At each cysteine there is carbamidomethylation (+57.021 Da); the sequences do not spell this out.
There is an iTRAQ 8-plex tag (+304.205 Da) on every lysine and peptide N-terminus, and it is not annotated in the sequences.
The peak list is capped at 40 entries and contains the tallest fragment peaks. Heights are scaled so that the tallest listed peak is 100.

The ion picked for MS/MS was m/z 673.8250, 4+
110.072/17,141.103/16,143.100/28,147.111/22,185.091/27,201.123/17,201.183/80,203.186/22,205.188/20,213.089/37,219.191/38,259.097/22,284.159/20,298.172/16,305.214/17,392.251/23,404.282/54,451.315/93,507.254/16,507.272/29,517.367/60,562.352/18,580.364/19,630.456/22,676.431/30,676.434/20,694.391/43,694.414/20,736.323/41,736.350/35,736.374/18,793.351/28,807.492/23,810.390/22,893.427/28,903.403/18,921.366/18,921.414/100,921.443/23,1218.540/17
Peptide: SDNDGQMTTVTTMQAINEK
Conf.: 99%
Mods: only the fixed ones; Elemental formula: C96[13C]14H186N30[15N]2O41S2; Calculated monoisotopic mass: 2691.3305 Da; Share of listed intensity explained: 37%; Bonds covered: 9 of 18; Source protein: Ras GTPase-activating protein-binding protein (Ahy_B01g056636, A0A445AZ83); Location: 49-67; Neutral mass: 2691.271 Da
Assignments: 451.315 -> y1 | 580.364 -> y2 | 694.414 -> y3 | 807.492 -> y4 | 392.251 -> b1 | 507.272 -> b2 | 736.350 -> b4 | 793.351 -> b5 | 921.414 -> b6 | 562.352 -> y2-H2O | 903.403 -> b6-H2O | 893.427 -> a6 | 305.214 -> intact tag

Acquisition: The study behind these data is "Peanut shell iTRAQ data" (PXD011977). Species sampled: Arachis hypogaea. Experimental condition: run type: fraction series; material: shell; extract: high-pH reversed-phase peptide fraction; itraq channels: mixed treatment conditions. Protein cleavage by trypsin. Instrument used: TripleTOF 5600.